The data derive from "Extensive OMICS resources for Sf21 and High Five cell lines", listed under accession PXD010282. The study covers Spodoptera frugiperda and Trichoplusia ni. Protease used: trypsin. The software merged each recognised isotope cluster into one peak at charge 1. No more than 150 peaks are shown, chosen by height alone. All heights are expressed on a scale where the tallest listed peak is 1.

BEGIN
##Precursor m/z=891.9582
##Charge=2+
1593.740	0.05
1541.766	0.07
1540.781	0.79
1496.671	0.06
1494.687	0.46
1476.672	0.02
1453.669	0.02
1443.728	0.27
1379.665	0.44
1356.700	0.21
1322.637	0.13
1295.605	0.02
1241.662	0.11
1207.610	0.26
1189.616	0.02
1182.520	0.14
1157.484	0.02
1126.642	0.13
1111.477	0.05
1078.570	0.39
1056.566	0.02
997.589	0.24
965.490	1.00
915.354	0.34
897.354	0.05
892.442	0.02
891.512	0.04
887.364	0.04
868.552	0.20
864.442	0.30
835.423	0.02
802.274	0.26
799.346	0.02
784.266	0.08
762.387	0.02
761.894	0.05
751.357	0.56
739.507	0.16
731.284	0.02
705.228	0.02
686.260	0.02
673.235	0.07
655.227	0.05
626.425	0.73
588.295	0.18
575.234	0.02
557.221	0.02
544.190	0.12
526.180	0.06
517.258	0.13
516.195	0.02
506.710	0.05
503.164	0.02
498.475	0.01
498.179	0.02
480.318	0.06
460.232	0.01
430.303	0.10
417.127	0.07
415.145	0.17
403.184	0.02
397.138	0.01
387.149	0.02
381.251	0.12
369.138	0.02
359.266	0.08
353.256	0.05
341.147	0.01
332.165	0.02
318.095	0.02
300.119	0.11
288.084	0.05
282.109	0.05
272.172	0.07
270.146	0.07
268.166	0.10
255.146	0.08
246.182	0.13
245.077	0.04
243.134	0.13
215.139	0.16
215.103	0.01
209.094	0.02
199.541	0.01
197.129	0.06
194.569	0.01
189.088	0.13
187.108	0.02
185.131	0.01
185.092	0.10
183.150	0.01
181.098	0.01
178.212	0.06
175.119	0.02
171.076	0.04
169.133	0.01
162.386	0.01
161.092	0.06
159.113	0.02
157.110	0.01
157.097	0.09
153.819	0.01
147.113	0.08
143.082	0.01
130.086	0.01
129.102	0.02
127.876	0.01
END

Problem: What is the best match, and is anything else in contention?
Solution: IEPSDDEEEIPVAIVK (very high, 99%)

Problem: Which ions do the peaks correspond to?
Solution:
ion	m/z
y1-H2O+	129.102
y1-NH3+	130.086
y1+	147.113
a2+	215.139
b2+	243.134
y2+	246.182
PVA internal	268.166
PSD-H2O internal	282.109
PSD internal	300.119
SDD internal	318.095
y3+	359.266
IPVA internal	381.251
PSDD internal	415.145
y4+	430.303
PVAIV internal	480.318
DEEE internal	503.164
PSDDE internal	544.190
y6+	626.425
PSDDEE internal	673.235
y7+	739.507
y14-H2O++	761.894
y15++	835.423
y8+	868.552
a8+	887.364
b8-H2O+	897.354
b8+	915.354
y9+	997.589
y10+	1126.642
b10+	1157.484
y11+	1241.662
y12+	1356.700
y13+	1443.728
y14+	1540.781

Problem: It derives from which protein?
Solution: ATP-binding cassette sub-family F member 1 (LOC113492531, A0A7E5VC04, Trichoplusia ni), residues 214 to 229.